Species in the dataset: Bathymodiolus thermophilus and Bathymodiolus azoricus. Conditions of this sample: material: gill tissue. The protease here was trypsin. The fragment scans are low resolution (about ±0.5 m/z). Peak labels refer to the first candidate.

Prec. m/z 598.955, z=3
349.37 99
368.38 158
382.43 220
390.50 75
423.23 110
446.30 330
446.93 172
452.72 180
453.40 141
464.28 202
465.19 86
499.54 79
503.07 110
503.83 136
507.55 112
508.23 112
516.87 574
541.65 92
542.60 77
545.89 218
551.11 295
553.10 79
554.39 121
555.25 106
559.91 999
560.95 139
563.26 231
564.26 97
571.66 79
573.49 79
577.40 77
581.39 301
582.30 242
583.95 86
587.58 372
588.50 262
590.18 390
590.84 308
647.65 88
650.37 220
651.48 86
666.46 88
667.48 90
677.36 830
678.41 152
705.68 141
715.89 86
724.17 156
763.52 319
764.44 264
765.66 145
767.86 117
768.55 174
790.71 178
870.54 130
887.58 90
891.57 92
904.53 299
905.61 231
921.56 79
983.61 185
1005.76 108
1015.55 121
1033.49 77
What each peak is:
| m/z | ion |
|---|---|
| 349.37 | y3 |
| 464.28 | y4 |
| 563.26 | y5 |
| 677.36 | y6 |
| 904.53 | y8 |
| 452.72 | y8^2 |
| 516.87 | y9^2 |
| 573.49 | y10^2 |
| 650.37 | b6 |
| 763.52 | b7 |
| 382.43 | b7^2 |
| 891.57 | b8 |
| 446.30 | b8^2 |
| 559.91 | b10^2 |
| 666.46 | b12^2 |
| 724.17 | b13^2 or y13-H2O^2 |
| 465.19 | y4+i |
| 564.26 | y5+i |
| 651.48 | b6+i |
| 678.41 | y6+i |
Proposed sequence: DSKGDFIQNLNVDSDK
Est. probability: 0.99
Modifications: none; Formula: C75H119N21O30; Calculated monoisotopic mass: 1793.8432 Da; Share of listed intensity explained: 44%; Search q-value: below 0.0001; Observed mass: 1793.843 Da; Residues whose order the peaks leave open: D1-F6, N9-L10, S14-K16